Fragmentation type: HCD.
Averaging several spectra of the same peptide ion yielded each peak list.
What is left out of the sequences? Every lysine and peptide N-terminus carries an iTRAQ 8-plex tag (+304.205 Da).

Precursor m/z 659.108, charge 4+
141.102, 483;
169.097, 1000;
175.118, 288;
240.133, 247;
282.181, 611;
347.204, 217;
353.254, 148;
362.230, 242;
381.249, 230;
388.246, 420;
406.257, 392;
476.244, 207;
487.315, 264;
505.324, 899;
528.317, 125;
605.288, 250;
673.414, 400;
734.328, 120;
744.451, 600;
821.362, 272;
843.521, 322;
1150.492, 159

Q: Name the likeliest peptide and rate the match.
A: TVPAAVPAIVFLSGGQSEEEATR - almost certain, 99%

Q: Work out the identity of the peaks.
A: 175.118: y1 +R; 347.204: y3 +AT; 476.244: y4 +E; 605.288: y5 +E; 734.328: y6 +E; 821.362: y7 +S; 1150.492: y11; 406.257: b1 +T; 505.324: b2 +V; 673.414: b4 +PA; 744.451: b5 +A; 843.521: b6 +V; 487.315: b2-H2O; 141.102: int(PA-CO); 169.097: int(PA); 240.133: int(PAA); 282.181: int(PAI); 381.249: int(VPAI); 528.317: int(PAIVF)

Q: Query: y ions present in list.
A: y1, y3, y4, y5, y6, y7 and y11.

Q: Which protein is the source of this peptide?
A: Fructose-bisphosphate aldolase 6, cytosolic (FBA6, Q9SJQ9), residues 254 to 276 (shared; other genes: 1).